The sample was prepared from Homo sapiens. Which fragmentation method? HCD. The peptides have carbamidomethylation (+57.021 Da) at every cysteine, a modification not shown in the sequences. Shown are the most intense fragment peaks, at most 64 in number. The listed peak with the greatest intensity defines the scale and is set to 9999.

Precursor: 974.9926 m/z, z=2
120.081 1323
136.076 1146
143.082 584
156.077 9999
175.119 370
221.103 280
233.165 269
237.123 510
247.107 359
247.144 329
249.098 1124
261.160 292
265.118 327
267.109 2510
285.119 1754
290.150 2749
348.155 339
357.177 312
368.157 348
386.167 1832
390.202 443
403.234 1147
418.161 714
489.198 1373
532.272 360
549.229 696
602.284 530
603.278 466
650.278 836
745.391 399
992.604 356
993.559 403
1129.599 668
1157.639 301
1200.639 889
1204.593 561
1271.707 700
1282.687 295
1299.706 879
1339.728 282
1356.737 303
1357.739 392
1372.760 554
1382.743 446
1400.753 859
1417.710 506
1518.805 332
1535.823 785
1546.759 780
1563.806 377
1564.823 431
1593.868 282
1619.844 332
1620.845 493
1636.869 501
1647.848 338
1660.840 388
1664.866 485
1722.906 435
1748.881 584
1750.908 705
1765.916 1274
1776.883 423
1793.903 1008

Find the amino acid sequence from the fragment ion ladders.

Charge 2+ and m/z 974.9926 put the neutral mass of the precursor at 1947.971 Da.

For the y series, read from the C-terminus and start from water plus a proton (19.018):
y1 156.077: +137.059 = H
y2 285.119: +129.042 = E
y3 386.167: +101.048 = T
y4 549.229: +163.062 = Y
y5 650.278: +101.049 = T
y? 1204.593: +554.315 = a stretch that the mass alone does not identify
y? 1417.710: +213.117 = a gap consistent with G + R, or N + V
y? 1546.759: +129.049 = E
Last y ion to MH+: 402.22 = a stretch that the mass alone does not identify

b ladder, starting at 1.007 for a proton, read from the N-terminus:
b? 143.082: +142.075 = perhaps A + A
b? 290.150: +147.068 = F
b? 403.234: +113.084 = L/I
b? 532.272: +129.038 = E
b? 745.391: +213.119 = a gap consistent with G + R, or N + V
b? 1129.599: +384.208 = a stretch that the mass alone does not identify
b? 1200.639: +71.040 = A
b? 1299.706: +99.067 = V
b? 1400.753: +101.047 = T
b? 1563.806: +163.053 = Y
b? 1664.866: +101.060 = T
b? 1793.903: +129.037 = E
Interval from the last b ion to the full peptide (MH+ less H2O): 137.06 = H

Partial sequence: [gap 142.075]FLE[gap 213.119][gap 384.208]AVTYTEH. Mass does not tell L from I, so L stands for either.

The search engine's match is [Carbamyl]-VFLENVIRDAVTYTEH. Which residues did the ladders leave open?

[Carbamyl]-V weighs 142.074, for the gap of 142.075.
NV weighs 213.111, for the gap of 213.119.
IRD weighs 384.212, for the gap of 384.208.
Peptide mass: 1947.969 Da (calculated).

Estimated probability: 0.99
Matched peaks:
| m/z | ion |
|---|---|
| 156.08 | y(1) |
| 290.15 | b(2) |
| 267.11 | y(2)-18 |
| 386.17 | y(3) |
| 285.12 | y(2) |
| 120.08 | immonium F |
| 1765.92 | a(15) |
| 403.23 | b(3) |
| 136.08 | immonium Y |
| 1793.90 | b(15) |
| 1200.64 | b(10) |
| 1299.71 | b(11) |
| 1400.75 | b(12) |
| 650.28 | y(5) |
| 1535.82 | a(13) |
| 1546.76 | y(13) |
| 1271.71 | a(11) |
| 549.23 | y(4) |
| 1129.60 | b(9) |
| 143.08 | b(1) |
| 1204.59 | y(10) |
| 1372.76 | a(12) |
| 237.12 | int(TY-28) |
| 1417.71 | y(12) |
| 1636.87 | a(14) |
| 1664.87 | b(14) |
| 1382.74 | b(12)-18 |
| 390.20 | int(FLE) |
| 1776.88 | b(15)-17 |
| 745.39 | b(6) |
| 1563.81 | b(13) |
| 532.27 | b(4) |
| 247.11 | int(TY-18) |
| 368.16 | y(3)-18 |
| 1647.85 | b(14)-17 |
| 265.12 | int(TY) |
| 357.18 | int(LEN) |
| 1282.69 | b(11)-17 |
| 261.16 | int(FL) |
| 233.17 | int(FL-28) |